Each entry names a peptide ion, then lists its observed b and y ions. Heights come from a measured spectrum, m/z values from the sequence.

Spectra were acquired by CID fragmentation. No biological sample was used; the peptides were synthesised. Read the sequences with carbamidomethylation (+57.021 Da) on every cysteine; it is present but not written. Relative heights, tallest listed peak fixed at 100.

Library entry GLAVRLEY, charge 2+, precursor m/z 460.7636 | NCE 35
171.113	23	b2
182.081	64	y1
242.150	14	b3
249.163	33	b5²⁺
311.124	4	y2
340.192	3	y5²⁺
341.218	16	b4
370.227	32	b7²⁺
375.711	25	y6²⁺
424.208	13	y3
432.253	52	y7²⁺
497.319	10	b5
580.309	23	y4
610.404	12	b6
679.377	47	y5
739.446	100	b7
750.414	65	y6

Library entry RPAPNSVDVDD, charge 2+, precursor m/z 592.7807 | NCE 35
249.072	22	y2
254.161	6	b2
325.198	5	b3
348.140	7	y3
419.214	20	b8²⁺
463.167	9	y4
468.749	45	b9²⁺
526.262	100	b10²⁺
536.294	8	b5
722.394	27	b7
837.421	27	b8
860.363	3	y8
931.400	8	y9
936.490	51	b9
1051.517	5	b10

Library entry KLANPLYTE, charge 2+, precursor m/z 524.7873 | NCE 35
148.060	1	y1
214.137	1	b4²⁺
242.186	2	b2
249.108	57	y2
313.223	9	b3
400.737	5	b7²⁺
412.171	23	y3
427.266	24	b4
451.261	19	b8²⁺
622.308	46	y5
637.403	32	b6
736.351	9	y6
800.466	100	b7
807.388	4	y7
901.514	35	b8
920.472	2	y8

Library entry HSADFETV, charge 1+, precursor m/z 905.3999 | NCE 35
296.135	3	b3
411.162	25	b4
495.245	2	y4
558.231	34	b5
681.309	6	y6
687.273	100	b6
768.341	4	y7
788.321	72	b7

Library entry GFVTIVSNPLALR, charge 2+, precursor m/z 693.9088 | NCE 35
288.203	7	y2
304.166	3	b3
359.240	11	y3
405.213	5	b4
472.324	5	y4
491.806	3	y9²⁺
518.297	28	b5
542.330	5	y10²⁺
569.377	45	y5
591.864	14	y11²⁺
617.366	24	b6
665.398	36	y12²⁺
683.420	26	y6
704.398	9	b7
770.452	61	y7
818.441	13	b8
869.520	100	y8
982.604	12	y9
1028.578	5	b10
1083.652	16	y10
1099.615	7	b11
1212.699	7	b12

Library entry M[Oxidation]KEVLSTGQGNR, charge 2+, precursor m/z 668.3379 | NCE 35
276.138	18	b2
346.183	8	y3
405.180	24	b3
474.242	5	y4
504.249	26	b4
530.773	1	y10²⁺
531.263	25	y5
594.820	6	y11²⁺
617.333	37	b5
632.311	27	y6
704.365	9	b6
719.343	100	y7
805.412	8	b7
832.427	90	y8
862.434	2	b8
931.496	74	y9
990.492	6	b9
1047.514	1	b10
1060.538	62	y10
1161.557	3	b11
1188.633	2	y11

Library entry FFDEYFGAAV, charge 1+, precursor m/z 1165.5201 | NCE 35
464.250	2	y5
627.314	1	y6
702.277	5	b5
756.356	4	y7
849.345	11	b6
871.383	1	y8
906.367	7	b7
977.404	65	b8
1048.441	100	b9

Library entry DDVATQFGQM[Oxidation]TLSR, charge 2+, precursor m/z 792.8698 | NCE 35
262.151	19	y2
330.130	14	b3
375.235	8	y3
401.167	13	b4
476.283	23	y4
502.214	16	b5
542.266	3	y9²⁺
592.790	18	y10²⁺
623.318	23	y5
628.309	27	y11²⁺
630.273	20	b6
677.843	16	y12²⁺
735.356	1	y13²⁺
751.377	17	y6
777.341	43	b7
808.398	86	y7
834.363	6	b8
955.467	100	y8
962.421	8	b9
1083.525	41	y9
1109.457	18	b10
1184.573	40	y10
1210.505	8	b11
1255.610	10	y11
1323.589	28	b12
1410.621	11	b13

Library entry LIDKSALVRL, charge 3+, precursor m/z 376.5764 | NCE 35
227.175	11	b2
250.681	4	y4²⁺
288.203	3	y2
314.687	2	b6²⁺
329.716	2	y6²⁺
387.271	14	y3
393.763	6	y7²⁺
451.277	100	y8²⁺
470.297	1	b4
498.814	5	b9²⁺
500.355	7	y4
507.819	34	y9²⁺
571.393	2	y5
628.366	4	b6
658.425	4	y6

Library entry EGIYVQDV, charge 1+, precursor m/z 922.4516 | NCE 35
300.155	2	b3
361.172	28	y3
460.240	31	y4
463.219	13	b4
562.287	58	b5
623.304	40	y5
690.346	77	b6
736.388	7	y6
793.409	3	y7
805.373	100	b7

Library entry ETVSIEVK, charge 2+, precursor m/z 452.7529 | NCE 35
147.113	3	y1
231.098	1	b2
246.181	7	y2
337.708	6	y6²⁺
375.224	100	y3
488.308	11	y4
575.340	28	y5
674.408	6	y6

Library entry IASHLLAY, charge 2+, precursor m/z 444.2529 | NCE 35
182.081	68	y1
185.128	7	b2
253.118	39	y2
318.197	1	b6²⁺
353.716	5	b7²⁺
366.202	2	y3
409.219	3	b4
479.286	1	y4
522.303	10	b5
635.388	54	b6
703.377	19	y6
706.425	100	b7
774.414	7	y7

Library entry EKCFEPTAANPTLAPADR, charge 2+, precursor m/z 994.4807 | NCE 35
418.175	3	b3
458.236	31	y4
529.273	35	y5
548.791	2	y11²⁺
565.244	4	b4
642.357	6	y6
694.286	12	b5
743.405	2	y7
840.457	42	y8
865.912	3	y16²⁺
892.387	3	b7
954.500	22	y9
963.424	6	b8
1025.537	18	y10
1034.461	7	b9
1096.575	10	y11
1148.504	14	b10
1197.622	2	y12
1294.675	100	y13
1346.604	2	b12
1423.718	13	y14
1459.689	13	b13
1530.726	18	b14
1570.786	7	y15
1730.817	4	y16
1813.843	5	b17